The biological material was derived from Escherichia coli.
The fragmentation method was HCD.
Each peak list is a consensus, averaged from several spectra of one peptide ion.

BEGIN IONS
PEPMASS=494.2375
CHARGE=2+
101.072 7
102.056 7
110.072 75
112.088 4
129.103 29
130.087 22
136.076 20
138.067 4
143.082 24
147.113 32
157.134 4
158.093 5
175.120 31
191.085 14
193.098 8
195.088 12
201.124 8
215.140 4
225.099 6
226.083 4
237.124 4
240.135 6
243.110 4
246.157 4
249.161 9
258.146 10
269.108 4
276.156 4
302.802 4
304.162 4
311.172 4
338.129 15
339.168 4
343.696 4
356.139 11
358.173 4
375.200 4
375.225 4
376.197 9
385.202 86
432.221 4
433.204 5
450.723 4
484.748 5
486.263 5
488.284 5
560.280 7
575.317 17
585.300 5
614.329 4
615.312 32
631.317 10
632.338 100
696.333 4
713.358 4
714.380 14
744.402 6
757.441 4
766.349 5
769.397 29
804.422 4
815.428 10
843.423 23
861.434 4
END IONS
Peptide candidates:
- SMHGSIAER (almost certain)
Modifications: none
Elemental formula: C39H66N14O14S
Calculated monoisotopic mass: 986.4604 Da
Intensity explained: 60%
Fragment matches: 102.056 [imm. E]; 110.072 [imm. H]; 112.088 [imm. R-NH3]; 158.093 [y1-NH3]; 175.120 [y1]; 191.085 [a2]; 195.088 [internal HG]; 201.124 [internal SI]; 240.135 [internal GSI-H2O]; 258.146 [internal GSI]; 269.108 [internal MH]; 304.162 [y2]; 338.129 [b3-H2O]; 356.139 [b3]; 358.173 [y3-NH3]; 375.200 [y3]; 376.197 [y7-H2O++]; 385.202 [y7++]; 450.723 [y8++]; 488.284 [y4]; 575.317 [y5]; 614.329 [y6-H2O]; 615.312 [y6-NH3]; 632.338 [y6]; 769.397 [y7]